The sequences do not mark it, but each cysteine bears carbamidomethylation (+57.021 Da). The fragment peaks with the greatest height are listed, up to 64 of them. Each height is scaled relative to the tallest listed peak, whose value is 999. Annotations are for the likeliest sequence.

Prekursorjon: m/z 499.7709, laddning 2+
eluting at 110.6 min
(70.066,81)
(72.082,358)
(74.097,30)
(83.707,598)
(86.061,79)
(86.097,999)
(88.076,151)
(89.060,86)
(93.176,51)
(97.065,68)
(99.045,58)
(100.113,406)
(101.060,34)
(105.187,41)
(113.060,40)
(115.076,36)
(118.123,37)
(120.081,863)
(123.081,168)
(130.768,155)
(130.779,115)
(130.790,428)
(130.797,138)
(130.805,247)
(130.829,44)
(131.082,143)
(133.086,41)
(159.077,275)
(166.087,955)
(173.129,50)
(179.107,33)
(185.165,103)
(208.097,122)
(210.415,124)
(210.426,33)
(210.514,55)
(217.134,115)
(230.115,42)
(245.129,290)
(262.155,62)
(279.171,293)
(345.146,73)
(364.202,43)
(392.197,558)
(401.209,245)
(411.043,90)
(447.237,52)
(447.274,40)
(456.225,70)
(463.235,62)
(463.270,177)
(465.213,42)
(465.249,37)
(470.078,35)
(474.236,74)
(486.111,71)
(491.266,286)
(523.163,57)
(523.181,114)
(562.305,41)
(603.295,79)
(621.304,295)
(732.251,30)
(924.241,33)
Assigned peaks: 70.066 [Imm-P], 72.082 [Imm-V], 86.097 [Imm-L/I], 120.081 [Imm-F], 131.082 [a2], 159.077 [b2], 166.087 [y1], 217.134 [int. PF-CO], 230.115 [b3], 245.129 [int. PF], 279.171 [y2], 392.197 [int. PFF], 456.225 [b5-H2O], 463.235 [int. APFF], 474.236 [b5], 491.266 [int. PFFV], 603.295 [b6-H2O], 621.304 [b6]
Candidate sequences:
1) SAAPFFVLF (very high)
Mods: none; Formula: C52H71N9O11; Calculated mass: 997.5273 Da; Explained intensity: 55%; Backbone bonds with an ion: 6 of 8; Species: Homo sapiens

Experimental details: Sample source (organism): Homo sapiens. Sample conditions: strain: Fibro-iPSC; material: cells; treatment: interferon gamma; dose: 40 ng/mL; time: 72 hours; extract: MHC class I immunoprecipitation (W6/32). Protease treatment was omitted before the peptides were measured. Recorded on Q Exactive HF.